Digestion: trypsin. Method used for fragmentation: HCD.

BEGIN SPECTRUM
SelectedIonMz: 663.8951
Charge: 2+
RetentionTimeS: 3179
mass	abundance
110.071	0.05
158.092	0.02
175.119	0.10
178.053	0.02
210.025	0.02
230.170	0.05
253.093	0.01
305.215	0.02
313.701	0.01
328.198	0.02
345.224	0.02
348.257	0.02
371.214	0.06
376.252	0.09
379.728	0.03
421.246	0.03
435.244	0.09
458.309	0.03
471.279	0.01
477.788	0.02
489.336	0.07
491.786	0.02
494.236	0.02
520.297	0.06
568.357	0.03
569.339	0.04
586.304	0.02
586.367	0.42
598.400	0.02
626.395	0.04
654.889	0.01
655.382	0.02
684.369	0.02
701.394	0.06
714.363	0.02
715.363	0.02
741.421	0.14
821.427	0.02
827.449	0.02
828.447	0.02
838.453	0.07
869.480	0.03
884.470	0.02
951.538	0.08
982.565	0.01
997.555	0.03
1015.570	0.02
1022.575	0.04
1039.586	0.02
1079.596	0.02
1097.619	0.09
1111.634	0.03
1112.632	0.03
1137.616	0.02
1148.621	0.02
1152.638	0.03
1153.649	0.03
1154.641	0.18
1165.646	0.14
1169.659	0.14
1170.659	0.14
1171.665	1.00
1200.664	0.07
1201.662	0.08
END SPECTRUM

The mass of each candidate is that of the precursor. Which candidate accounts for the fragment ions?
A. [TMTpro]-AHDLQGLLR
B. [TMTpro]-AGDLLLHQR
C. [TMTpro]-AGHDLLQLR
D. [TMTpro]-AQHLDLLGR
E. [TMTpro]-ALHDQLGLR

Result: E, [TMTpro]-ALHDQLGLR.

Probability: 0.99
Assigned peaks:
y(1) 175.12
y(3) 345.22
y(4) 458.31
y(5) 586.37
y(6) 701.39
y(7) 838.45
y(8) 951.54
b(1) 376.25
b(2) 489.34
b(3) 626.40
b(4) 741.42
b(4)(2+) 371.21
b(5) 869.48
b(5)(2+) 435.24
b(6) 982.57
b(6)(2+) 491.79
b(7) 1039.59
b(7)(2+) 520.30
y(1)-NH3 158.09
y(3)-NH3 328.20
y(5)-NH3 569.34
y(6)-NH3 684.37
y(7)-NH3 821.43
a(1) 348.26
a(3) 598.40
precursor-H2O(2+) 654.89
precursor-NH3(2+) 655.38
int. HD 253.09
int. LHDQ 494.24
immonium H 110.07
intact tag 305.22